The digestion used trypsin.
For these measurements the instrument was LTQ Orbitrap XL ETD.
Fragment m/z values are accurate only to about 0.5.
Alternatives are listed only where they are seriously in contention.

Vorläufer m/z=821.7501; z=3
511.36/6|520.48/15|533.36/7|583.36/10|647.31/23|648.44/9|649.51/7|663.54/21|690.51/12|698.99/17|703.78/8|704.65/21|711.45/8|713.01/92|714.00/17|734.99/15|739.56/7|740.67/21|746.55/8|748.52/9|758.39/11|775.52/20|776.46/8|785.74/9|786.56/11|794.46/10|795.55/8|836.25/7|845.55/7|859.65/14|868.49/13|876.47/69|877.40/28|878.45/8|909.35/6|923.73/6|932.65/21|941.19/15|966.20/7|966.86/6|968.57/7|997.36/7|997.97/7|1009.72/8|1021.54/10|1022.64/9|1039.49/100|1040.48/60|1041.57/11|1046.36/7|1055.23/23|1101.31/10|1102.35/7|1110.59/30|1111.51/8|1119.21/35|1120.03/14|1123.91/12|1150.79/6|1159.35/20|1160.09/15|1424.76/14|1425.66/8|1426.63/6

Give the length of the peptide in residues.
The peptide has 21 residues.

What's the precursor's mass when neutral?
The expression (m/z − 1.00728) × 3 evaluates to 2462.228 Da.

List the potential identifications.
LIQDLQQEKDNVYTQNSDLAK [99%]

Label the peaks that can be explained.
533.36 = y5, 647.31 = y6, 775.52 = y7, 876.47 = y8, 1039.49 = y9, 520.48 = y9 2+, 748.52 = y13 2+, 941.19 = y16 2+, 997.97 = y17 2+, 1055.23 = y18 2+, 1119.21 = y19 2+, 746.55 = y19 3+, 583.36 = b5, 711.45 = b6, 968.57 = b8, 663.54 = b11 2+, 1424.76 = b12, 713.01 = b12 2+, 794.46 = b13 2+, 966.20 = b16 2+, 1009.72 = b17 2+, 1123.91 = b19 2+, 1159.35 = b20 2+, 758.39 = y7-NH3, 1021.54 = y9-H2O, 739.56 = y13-H2O 2+, 648.44 = y6 13C, 776.46 = y7 13C, 877.40 = y8 13C, 1040.48 = y9 13C, 1425.66 = b12 13C

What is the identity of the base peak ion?
It is y9 at m/z 1039.49: the last 9 residues (YTQNSDLAK), charge 1+.

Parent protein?
Flagellar attachment zone protein 1 conserved domain-containing protein (C4B63_49g71, A0A2V2V4Z1), residues 400 to 420.

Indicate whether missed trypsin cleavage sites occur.
1 in total, after K9.